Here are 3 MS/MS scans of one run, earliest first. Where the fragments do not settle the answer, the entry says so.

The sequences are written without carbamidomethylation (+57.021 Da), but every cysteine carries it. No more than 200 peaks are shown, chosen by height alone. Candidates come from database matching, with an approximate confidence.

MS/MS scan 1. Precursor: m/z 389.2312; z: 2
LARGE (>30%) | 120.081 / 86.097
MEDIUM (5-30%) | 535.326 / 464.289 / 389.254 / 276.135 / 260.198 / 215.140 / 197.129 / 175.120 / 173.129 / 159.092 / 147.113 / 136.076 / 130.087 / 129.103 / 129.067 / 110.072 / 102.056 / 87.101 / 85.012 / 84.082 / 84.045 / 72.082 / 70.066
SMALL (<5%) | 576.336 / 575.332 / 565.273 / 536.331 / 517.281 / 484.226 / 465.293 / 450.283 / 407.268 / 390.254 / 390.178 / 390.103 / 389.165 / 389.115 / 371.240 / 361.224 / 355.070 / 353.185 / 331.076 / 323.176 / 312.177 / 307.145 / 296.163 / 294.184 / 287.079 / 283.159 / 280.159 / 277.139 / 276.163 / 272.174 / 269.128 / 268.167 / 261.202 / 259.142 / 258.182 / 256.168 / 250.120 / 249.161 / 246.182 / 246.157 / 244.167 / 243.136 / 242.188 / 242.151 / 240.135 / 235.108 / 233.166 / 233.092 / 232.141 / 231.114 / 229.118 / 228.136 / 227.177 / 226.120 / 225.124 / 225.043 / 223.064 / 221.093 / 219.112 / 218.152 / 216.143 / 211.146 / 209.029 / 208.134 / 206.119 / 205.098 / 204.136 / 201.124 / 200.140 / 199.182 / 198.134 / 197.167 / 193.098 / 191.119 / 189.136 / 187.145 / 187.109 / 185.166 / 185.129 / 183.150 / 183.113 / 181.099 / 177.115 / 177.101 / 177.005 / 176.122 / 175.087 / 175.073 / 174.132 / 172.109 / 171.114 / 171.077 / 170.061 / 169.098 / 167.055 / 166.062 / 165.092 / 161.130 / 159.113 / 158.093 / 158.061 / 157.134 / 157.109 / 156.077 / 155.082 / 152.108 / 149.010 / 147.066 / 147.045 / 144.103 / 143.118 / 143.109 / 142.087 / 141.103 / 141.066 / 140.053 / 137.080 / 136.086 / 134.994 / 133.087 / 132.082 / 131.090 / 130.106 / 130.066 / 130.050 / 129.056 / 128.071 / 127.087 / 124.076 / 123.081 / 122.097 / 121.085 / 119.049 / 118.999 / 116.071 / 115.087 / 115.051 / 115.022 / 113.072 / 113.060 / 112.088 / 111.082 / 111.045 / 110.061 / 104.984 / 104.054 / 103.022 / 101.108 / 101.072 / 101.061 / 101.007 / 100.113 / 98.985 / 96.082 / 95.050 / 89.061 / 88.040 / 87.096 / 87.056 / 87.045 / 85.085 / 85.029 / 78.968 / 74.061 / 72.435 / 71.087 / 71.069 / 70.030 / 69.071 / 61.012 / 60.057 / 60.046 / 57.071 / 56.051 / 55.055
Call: ELAGFIK (confidence 0.85); alternatively something unlisted (confidence 0.15)
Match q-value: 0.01
Peak identities:
84.045	E-H2O immonium
84.082	K-NH3 immonium
85.085	K-NH3 immonium 13C
86.097	L/I immonium
101.108	K immonium
102.056	a1
120.081	F immonium
121.085	F immonium 13C
129.103	y1-H2O
130.087	y1-NH3
131.090	y1-NH3 13C
147.113	y1
215.140	a2
216.143	a2 13C
225.124	b2-H2O
242.151	internal LAG
242.188	y2-H2O
243.136	b2
260.198	y2
261.202	y2 13C
268.167	y5²⁺
276.135	internal AGF
277.139	internal AGF 13C
296.163	b3-H2O
353.185	b4-H2O
389.254	y3-H2O
390.254	y3-H2O 13C
407.268	y3
464.289	y4
465.293	y4 13C
535.326	y5
536.331	y5 13C

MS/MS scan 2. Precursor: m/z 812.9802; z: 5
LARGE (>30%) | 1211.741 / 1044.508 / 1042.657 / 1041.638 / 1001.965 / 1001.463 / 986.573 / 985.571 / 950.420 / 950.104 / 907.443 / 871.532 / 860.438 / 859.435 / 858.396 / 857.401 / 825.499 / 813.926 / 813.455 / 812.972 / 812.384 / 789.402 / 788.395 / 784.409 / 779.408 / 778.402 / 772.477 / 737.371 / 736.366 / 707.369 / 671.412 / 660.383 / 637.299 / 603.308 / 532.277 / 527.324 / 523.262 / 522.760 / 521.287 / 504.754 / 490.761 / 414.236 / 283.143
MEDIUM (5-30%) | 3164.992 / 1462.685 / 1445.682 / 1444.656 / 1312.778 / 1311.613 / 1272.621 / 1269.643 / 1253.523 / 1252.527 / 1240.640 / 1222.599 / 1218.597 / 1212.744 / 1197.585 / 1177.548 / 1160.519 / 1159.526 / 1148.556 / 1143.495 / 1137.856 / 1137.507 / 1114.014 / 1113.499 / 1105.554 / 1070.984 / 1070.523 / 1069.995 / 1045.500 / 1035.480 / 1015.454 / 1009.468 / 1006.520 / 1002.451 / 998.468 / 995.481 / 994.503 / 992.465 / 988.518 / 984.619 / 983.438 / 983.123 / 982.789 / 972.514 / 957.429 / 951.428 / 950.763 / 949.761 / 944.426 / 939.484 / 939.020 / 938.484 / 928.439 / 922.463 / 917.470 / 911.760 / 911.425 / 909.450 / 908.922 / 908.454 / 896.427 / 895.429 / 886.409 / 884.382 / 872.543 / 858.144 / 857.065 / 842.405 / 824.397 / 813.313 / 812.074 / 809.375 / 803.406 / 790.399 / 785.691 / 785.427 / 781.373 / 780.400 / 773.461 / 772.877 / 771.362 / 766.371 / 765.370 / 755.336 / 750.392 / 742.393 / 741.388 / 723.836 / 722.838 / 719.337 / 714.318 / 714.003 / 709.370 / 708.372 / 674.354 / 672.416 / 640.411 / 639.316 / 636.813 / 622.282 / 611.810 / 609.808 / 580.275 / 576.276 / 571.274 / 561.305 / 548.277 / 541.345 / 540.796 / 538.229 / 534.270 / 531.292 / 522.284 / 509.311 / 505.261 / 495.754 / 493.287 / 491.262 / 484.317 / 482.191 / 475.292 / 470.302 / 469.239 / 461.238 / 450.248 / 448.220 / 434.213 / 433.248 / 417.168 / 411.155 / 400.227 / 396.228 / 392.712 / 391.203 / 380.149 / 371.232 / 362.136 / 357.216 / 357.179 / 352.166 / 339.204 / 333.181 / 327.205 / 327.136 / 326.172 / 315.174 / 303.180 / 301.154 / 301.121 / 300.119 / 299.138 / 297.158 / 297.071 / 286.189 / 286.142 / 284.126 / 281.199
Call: unassigned

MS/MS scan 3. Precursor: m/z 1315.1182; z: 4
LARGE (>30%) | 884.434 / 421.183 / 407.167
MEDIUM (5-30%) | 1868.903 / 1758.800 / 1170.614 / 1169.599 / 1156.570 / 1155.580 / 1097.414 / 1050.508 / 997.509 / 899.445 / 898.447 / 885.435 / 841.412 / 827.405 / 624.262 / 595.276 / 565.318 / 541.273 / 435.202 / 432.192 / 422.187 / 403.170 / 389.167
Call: no peptide assigned

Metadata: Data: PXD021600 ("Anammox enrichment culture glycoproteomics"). Species listed for the study: Candidatus Kuenenia stuttgartensis and Candidatus Brocadia sapporoensis. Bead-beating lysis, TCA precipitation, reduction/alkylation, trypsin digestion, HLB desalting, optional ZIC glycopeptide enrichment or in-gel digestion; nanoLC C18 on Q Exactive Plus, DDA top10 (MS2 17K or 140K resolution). Conditions of this sample: material: enrichment culture biomass. Proteolytic enzyme: trypsin. For these spectra the fragmentation method was HCD.